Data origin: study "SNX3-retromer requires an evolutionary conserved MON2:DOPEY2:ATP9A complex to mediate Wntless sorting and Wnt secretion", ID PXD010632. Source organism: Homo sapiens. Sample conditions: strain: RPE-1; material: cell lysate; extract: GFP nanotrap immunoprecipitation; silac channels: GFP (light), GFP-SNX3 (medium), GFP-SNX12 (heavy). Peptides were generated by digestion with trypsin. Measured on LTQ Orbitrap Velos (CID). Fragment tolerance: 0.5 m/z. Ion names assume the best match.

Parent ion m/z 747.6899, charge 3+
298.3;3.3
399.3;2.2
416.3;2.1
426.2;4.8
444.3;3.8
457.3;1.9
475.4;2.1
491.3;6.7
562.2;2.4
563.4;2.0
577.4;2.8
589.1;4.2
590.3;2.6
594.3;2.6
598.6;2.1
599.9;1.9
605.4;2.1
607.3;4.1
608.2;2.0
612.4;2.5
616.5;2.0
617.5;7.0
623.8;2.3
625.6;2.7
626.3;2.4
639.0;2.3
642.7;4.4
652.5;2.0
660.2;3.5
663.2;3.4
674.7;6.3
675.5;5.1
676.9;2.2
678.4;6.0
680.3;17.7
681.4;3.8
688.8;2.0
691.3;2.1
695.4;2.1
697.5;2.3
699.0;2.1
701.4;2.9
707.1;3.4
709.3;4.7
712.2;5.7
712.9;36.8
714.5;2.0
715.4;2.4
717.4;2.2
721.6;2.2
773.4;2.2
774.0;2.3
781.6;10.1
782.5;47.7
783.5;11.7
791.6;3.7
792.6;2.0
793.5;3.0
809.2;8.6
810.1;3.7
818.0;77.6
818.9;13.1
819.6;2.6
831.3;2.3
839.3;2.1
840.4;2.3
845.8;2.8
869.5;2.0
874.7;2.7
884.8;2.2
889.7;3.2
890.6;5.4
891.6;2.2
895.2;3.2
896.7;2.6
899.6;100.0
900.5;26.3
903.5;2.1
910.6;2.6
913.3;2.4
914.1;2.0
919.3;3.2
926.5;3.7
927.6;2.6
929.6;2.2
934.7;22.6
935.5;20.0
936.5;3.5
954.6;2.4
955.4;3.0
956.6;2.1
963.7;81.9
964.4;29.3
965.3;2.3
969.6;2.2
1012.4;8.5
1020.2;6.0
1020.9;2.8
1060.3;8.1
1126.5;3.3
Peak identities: 444.3 -> b(5), 491.3 -> y(4), 607.3 -> b(6), 608.2 -> b(6) iso1, 678.4 -> b(7), 680.3 -> y(19)^3+, 782.5 -> y(14)^2+, 791.6 -> y(7), 792.6 -> y(7) iso1, 818.0 -> y(15)^2+, 899.6 -> y(16)^2+, 934.7 -> y(17)^2+, 963.7 -> y(18)^2+
First choice: DSLGAYASQDANEQGQDLGK(+8.01)R(+10.01) [0.99]
Mods: a heavy SILAC label on K20 and a heavy SILAC label on R21
Calculated mass: 2240.0424 Da
Mass error: +2.4 ppm
Cleavages seen: 8 of 20
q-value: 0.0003
From protein: 182 kDa tankyrase-1-binding protein (TNKS1BP1, Q9C0C2)
Residues: 892-912
Organism: Homo sapiens
Measured neutral mass: 2240.048 Da
Residues whose order the peaks leave open: D1-S2, S8-Q14, G15-D17, L18-R21